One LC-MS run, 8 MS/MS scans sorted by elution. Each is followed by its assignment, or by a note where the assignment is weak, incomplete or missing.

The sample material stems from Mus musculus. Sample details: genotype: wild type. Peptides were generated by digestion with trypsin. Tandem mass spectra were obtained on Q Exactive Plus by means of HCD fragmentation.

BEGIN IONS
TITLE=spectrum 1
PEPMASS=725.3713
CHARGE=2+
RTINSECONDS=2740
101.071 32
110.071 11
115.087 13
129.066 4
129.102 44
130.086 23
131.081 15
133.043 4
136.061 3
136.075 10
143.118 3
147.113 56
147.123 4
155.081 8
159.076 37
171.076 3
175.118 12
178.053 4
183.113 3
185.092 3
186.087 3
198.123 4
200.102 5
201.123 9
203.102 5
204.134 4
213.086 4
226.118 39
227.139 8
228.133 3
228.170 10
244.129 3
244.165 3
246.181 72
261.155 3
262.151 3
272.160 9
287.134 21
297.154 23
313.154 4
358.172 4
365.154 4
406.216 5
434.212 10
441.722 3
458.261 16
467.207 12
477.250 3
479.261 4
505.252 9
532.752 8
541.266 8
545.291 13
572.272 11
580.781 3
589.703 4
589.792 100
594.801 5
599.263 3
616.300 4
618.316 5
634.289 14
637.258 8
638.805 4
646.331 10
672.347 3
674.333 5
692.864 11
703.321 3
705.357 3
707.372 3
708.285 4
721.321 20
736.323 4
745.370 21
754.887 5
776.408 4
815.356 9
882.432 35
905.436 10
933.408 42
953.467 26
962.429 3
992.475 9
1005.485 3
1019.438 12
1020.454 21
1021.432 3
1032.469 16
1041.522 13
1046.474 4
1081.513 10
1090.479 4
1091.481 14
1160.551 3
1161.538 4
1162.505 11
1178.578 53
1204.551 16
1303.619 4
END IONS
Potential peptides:
1. SALPQAHAESPDVK - confident
Explained intensity: 65%
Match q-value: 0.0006
From protein: Spectrin beta chain, non-erythrocytic 1 (Sptbn1, Q62261)
Protein positions: 808-821
Protein's organism: Mus musculus
Neutral mass: 1448.728 Da
Termini: one end was not made by the enzyme
Matched peaks: 101.071 -> immonium Q, 110.071 -> immonium H, 129.102 -> y1-H2O, 130.086 -> y1-NH3, 131.081 -> a2, 147.113 -> y1, 159.076 -> b2, 185.092 -> internal-SP, 198.123 -> internal-PQ-CO, 200.102 -> internal-QA, 213.086 -> internal-PD, 226.118 -> internal-PQ, 228.170 -> y2-H2O, 244.165 -> a3, 246.181 -> y2, 272.160 -> b3, 297.154 -> internal-PQA, 434.212 -> internal-PQAH, 441.722 -> y8++, 458.261 -> y4, 479.261 -> b5-H2O, 505.252 -> internal-PQAHA, 532.752 -> y10-NH3++, 541.266 -> y10++, 545.291 -> y5, 580.781 -> y11-H2O++, 589.792 -> y11++, 634.289 -> internal-PQAHAE, 646.331 -> y12++, 674.333 -> y6, 705.357 -> b7, 745.370 -> y7, 776.408 -> b8, 882.432 -> y8, 905.436 -> b9, 953.467 -> y9, 992.475 -> b10, 1081.513 -> y10, 1160.551 -> y11-H2O, 1161.538 -> y11-NH3, 1178.578 -> y11, 1204.551 -> b12, 1303.619 -> b13

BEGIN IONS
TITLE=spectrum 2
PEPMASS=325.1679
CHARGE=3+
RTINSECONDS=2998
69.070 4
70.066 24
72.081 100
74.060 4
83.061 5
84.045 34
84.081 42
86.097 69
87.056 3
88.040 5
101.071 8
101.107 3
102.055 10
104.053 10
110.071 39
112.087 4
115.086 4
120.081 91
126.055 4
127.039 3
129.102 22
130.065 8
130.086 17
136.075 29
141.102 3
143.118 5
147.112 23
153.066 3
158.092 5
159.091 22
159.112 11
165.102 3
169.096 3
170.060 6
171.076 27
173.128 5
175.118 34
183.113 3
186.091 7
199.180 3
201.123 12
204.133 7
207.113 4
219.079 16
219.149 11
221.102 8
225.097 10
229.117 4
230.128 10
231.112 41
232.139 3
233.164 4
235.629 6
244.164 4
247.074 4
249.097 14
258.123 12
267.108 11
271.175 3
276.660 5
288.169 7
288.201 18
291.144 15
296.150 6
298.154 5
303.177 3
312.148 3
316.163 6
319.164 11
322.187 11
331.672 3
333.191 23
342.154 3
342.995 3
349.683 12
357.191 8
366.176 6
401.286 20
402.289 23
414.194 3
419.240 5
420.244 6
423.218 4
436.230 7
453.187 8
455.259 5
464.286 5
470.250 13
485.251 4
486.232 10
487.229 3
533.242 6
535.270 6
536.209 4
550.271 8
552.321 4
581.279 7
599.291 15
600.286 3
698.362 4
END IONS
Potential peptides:
1. QFVEHWK - confident
Explained intensity: 48%
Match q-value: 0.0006
From protein: Spectrin alpha chain, non-erythrocytic 1 (Sptan1, P16546)
Protein positions: 1847-1853
Protein's organism: Mus musculus
Neutral mass: 972.482 Da
Termini: one end was not made by the enzyme
Matched peaks: 72.081 -> immonium V, 74.060 -> y1++, 84.045 -> immonium E-H2O, 84.081 -> immonium K-NH3, 101.071 -> a1, 101.107 -> immonium K, 102.055 -> immonium E, 110.071 -> immonium H, 120.081 -> immonium F, 129.102 -> y1-H2O, 130.086 -> y1-NH3, 147.112 -> y1, 159.091 -> immonium W, 235.629 -> y3++, 258.123 -> b2-H2O, 291.144 -> y4-H2O++, 312.148 -> b5-H2O++, 316.163 -> y2-NH3, 319.164 -> p-H2O+++, 333.191 -> y2, 349.683 -> y5++, 357.191 -> b3-H2O, 366.176 -> internal-VEH, 414.194 -> b6++, 423.218 -> y6++, 453.187 -> internal-EHW, 470.250 -> y3, 486.232 -> b4-H2O, 581.279 -> y4-H2O, 599.291 -> y4, 698.362 -> y5

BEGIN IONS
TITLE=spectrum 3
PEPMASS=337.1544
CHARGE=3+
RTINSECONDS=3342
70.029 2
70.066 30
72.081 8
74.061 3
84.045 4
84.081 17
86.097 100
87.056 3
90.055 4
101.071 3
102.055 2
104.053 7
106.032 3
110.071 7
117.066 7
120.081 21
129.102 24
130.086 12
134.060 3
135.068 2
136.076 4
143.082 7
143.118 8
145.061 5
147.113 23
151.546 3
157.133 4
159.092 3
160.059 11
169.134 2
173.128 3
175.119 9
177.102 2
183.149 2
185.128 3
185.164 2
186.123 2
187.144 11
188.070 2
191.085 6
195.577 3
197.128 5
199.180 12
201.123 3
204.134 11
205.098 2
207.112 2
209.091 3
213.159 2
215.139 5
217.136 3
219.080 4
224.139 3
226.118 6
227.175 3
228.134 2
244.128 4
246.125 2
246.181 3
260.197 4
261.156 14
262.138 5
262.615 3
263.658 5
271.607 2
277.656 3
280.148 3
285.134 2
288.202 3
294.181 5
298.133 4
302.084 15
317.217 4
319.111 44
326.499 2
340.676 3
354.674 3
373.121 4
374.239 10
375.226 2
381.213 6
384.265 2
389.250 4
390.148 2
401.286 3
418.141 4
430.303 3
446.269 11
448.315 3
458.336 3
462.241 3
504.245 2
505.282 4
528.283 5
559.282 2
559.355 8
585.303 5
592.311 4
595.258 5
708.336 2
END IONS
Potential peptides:
1. KDC(+57.02)TQDNK at M+1 - doubtful
Neutral mass: 1008.441 Da (M+1 peak)
Matched peaks: 74.061 -> y1++, 84.045 -> immonium Q-NH3, 84.081 -> immonium K-NH3, 87.056 -> immonium N, 101.071 -> immonium Q, 129.102 -> y1-H2O, 130.086 -> y1-NH3, 147.113 -> y1, 226.118 -> b2-H2O, 244.128 -> b2, 261.156 -> y2, 504.245 -> y4

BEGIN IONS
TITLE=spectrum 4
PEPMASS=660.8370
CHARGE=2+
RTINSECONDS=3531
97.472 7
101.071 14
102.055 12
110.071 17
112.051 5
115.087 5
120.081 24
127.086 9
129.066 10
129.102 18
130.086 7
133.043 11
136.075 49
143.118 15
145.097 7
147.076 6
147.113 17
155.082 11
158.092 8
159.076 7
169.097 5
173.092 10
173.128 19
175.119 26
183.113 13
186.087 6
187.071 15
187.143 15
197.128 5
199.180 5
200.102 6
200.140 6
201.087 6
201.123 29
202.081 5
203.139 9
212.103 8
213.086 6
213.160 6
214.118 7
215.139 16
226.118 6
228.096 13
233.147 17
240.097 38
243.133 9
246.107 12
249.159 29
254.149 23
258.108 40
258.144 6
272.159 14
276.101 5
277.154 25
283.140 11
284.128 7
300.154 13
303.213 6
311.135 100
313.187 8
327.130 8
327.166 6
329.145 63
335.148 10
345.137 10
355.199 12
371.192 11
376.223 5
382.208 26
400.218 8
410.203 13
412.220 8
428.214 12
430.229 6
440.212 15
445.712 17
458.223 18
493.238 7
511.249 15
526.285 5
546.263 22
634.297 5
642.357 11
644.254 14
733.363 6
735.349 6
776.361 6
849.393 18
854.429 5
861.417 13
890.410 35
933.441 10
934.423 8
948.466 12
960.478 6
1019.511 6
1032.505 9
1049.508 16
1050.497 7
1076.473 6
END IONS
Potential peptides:
1. ATVTVNTSDLGN(+0.98)K - fairly confident
Explained intensity: 13%
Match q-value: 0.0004
From protein: Inositol 1,4,5-trisphosphate-gated calcium channel ITPR1 (Itpr1, P11881)
Protein positions: 1872-1884
Protein's organism: Mus musculus
Neutral mass: 1319.659 Da
Matched peaks: 129.102 -> y1-H2O, 130.086 -> y1-NH3, 145.097 -> a2, 147.113 -> y1, 155.082 -> b2-H2O, 173.092 -> b2, 254.149 -> b3-H2O, 272.159 -> b3, 355.199 -> b4-H2O, 634.297 -> y6, 735.349 -> y7, 849.393 -> y8, 948.466 -> y9, 1049.508 -> y10

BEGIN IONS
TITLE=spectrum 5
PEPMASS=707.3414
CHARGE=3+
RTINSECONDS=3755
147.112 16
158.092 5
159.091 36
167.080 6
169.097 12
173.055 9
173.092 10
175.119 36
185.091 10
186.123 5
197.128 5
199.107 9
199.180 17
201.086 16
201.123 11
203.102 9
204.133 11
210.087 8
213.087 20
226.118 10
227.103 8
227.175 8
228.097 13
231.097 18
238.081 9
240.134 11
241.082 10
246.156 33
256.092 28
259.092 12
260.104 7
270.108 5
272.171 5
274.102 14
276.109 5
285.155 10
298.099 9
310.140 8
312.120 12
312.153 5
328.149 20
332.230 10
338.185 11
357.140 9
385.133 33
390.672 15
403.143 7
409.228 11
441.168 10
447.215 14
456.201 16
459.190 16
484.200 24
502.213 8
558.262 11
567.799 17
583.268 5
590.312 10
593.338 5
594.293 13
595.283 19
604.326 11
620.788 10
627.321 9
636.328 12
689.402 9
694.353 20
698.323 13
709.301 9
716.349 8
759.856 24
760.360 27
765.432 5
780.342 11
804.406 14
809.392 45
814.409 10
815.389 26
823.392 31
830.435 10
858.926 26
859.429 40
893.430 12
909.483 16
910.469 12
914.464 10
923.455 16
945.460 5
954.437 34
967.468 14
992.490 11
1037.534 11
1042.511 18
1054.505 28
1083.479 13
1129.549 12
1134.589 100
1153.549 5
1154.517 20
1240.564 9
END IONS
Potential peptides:
1. N(+0.98)GTEVVSC(+57.02)HPQGSTAGVVYR at M+1 - fairly confident
Explained intensity: 36%
From protein: Plexin-C1 (Plxnc1, Q9QZC2)
Protein positions: 149-168
Protein's organism: Mus musculus
Neutral mass: 2119.002 Da (M+1 peak)
Matched peaks: 158.092 -> y1-NH3, 173.055 -> b2, 175.119 -> y1, 256.092 -> b3-H2O, 274.102 -> b3, 338.185 -> y2, 385.133 -> b4-H2O, 403.143 -> b4, 484.200 -> b5-H2O, 502.213 -> b5, 567.799 -> y11++, 583.268 -> b6-H2O, 593.338 -> y5, 627.321 -> y12-H2O++, 636.328 -> y12++, 716.349 -> y13++, 759.856 -> y14++, 760.360 -> y14++ M+1, 765.432 -> y7, 809.392 -> y15++, 858.926 -> y16++, 859.429 -> y16++ M+1, 909.483 -> y9, 923.455 -> y17++, 1037.534 -> y10, 1134.589 -> y11

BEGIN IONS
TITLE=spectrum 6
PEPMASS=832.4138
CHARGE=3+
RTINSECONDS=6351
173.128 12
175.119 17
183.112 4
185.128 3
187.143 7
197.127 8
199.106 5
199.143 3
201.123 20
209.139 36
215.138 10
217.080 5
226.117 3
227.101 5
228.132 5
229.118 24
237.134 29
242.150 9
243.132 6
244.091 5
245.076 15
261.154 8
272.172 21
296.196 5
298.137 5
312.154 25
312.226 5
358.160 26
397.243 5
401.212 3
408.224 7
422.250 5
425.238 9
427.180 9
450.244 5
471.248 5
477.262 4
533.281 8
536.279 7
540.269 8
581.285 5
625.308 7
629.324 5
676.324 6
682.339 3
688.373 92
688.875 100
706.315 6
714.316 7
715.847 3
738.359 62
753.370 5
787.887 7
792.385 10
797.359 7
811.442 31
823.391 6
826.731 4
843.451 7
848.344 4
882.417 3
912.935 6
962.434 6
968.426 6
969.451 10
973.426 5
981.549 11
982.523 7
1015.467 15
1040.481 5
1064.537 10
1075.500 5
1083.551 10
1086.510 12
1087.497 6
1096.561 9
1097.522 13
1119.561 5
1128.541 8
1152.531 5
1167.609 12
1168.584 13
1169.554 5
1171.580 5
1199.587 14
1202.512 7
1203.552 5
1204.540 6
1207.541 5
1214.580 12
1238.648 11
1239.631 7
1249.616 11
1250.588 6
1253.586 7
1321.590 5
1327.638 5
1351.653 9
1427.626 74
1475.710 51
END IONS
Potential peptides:
1. IDELSLYSVPEGQSK(+57.02)YVEEPR - leaning
Neutral mass: 2494.220 Da
Matched peaks: 175.119 -> y1, 201.123 -> a2, 229.118 -> b2, 272.172 -> y2, 358.160 -> b3, 401.212 -> y3, 471.248 -> b4, 540.269 -> b5-H2O, 625.308 -> y10++, 629.324 -> y5, 738.359 -> y12++, 787.887 -> y13++, 792.385 -> y6, 826.731 -> p-NH3+++, 912.935 -> y15++, 1064.537 -> y8, 1249.616 -> y10, 1475.710 -> y12

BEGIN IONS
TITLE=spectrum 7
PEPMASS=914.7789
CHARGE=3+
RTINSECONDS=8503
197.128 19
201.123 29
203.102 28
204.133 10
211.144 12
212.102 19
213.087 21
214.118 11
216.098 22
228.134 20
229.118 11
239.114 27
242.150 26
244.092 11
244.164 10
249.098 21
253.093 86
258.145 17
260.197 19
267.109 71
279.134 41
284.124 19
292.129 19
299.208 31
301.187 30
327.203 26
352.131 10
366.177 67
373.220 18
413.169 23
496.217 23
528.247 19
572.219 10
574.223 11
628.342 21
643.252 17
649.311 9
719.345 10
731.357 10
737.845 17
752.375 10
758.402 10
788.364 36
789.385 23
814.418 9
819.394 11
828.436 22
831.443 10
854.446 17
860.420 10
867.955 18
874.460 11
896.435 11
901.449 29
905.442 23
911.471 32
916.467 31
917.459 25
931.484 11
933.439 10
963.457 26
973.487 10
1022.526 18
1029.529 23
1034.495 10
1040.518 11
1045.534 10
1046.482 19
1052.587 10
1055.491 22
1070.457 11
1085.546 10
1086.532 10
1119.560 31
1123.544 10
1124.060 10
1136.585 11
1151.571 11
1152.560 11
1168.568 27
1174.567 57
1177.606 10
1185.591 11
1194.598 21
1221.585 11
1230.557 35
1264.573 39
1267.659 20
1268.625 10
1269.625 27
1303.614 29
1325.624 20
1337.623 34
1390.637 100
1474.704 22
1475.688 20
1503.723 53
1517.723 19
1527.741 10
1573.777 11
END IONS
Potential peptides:
1. HETQPYEVALVHWENEELNYIK at M+1 - fairly confident
Explained intensity: 19%
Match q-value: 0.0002
From protein: Required for meiotic nuclear division protein 1 homolog (Rmnd1, Q8CI78)
Protein positions: 255-276
Protein's organism: Mus musculus
Neutral mass: 2741.315 Da (M+1 peak)
Matched peaks: 239.114 -> a2, 249.098 -> b2-H2O, 260.197 -> y2, 267.109 -> b2, 496.217 -> b4, 528.247 -> b9++, 737.845 -> y11++, 860.420 -> b14++, 1022.526 -> y8, 1046.482 -> b17++, 1055.491 -> b9, 1123.544 -> y18++, 1151.571 -> y9, 1168.568 -> b10, 1267.659 -> b11, 1337.623 -> y10, 1474.704 -> y11, 1573.777 -> y12

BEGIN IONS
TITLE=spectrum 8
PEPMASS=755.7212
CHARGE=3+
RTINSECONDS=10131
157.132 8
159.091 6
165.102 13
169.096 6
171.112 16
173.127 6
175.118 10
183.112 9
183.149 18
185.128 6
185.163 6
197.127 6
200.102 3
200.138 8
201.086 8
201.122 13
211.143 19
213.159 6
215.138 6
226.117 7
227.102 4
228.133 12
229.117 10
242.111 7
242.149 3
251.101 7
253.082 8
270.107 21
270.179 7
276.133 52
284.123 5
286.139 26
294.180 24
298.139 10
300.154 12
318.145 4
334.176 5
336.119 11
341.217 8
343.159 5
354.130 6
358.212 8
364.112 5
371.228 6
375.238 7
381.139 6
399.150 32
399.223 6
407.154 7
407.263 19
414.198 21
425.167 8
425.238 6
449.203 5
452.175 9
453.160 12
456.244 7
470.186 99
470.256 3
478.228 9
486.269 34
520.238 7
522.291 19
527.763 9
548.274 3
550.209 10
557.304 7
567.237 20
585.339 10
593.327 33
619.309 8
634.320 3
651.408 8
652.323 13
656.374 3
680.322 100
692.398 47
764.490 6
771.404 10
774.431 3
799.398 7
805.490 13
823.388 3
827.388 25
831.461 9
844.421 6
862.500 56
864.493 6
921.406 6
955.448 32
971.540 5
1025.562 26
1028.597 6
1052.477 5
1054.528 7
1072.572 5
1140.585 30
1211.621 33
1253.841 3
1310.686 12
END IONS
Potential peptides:
1. (+57.02)-DPEAPIFQVADYGIVADLFK - tentative
2. D(+57.02)PEAPIFQVADYGIVADLFK - doubtful
The doubt is over which residue is modified.
Neutral mass: 2264.142 Da
Matched peaks, assuming the first: 169.096 -> internal-AP, 171.112 -> internal-VA, 183.149 -> internal-PI-CO, 185.163 -> internal-IV-CO, 200.138 -> internal-QV-CO, 201.086 -> internal-EA, 201.122 -> internal-DL-CO, 211.143 -> internal-PI, 213.159 -> internal-IV, 227.102 -> internal-PE, 228.133 -> internal-QV, 229.117 -> internal-DL, 242.111 -> a2, 270.107 -> b2, 270.179 -> internal-GIV, 276.133 -> internal-FQ, 286.139 -> internal-VAD, 294.180 -> y2, 298.139 -> internal-PEA, 300.154 -> internal-ADL, 334.176 -> internal-YGI, 336.119 -> internal-DYG, 341.217 -> internal-GIVA, 358.212 -> internal-PIF, 381.139 -> b3-H2O, 399.150 -> b3, 399.223 -> internal-IVAD, 407.154 -> internal-ADYG, 407.263 -> y3, 414.198 -> internal-QVAD, 449.203 -> internal-VADY, 452.175 -> b4-H2O, 470.186 -> b4, 486.269 -> internal-PIFQ, 522.291 -> y4, 567.237 -> b5, 585.339 -> internal-PIFQV, 593.327 -> y5, 652.323 -> a6, 656.374 -> internal-PIFQVA, 680.322 -> b6, 692.398 -> y6, 799.398 -> a7, 827.388 -> b7, 862.500 -> y8, 955.448 -> b8, 1025.562 -> y9, 1140.585 -> y10, 1211.621 -> y11, 1310.686 -> y12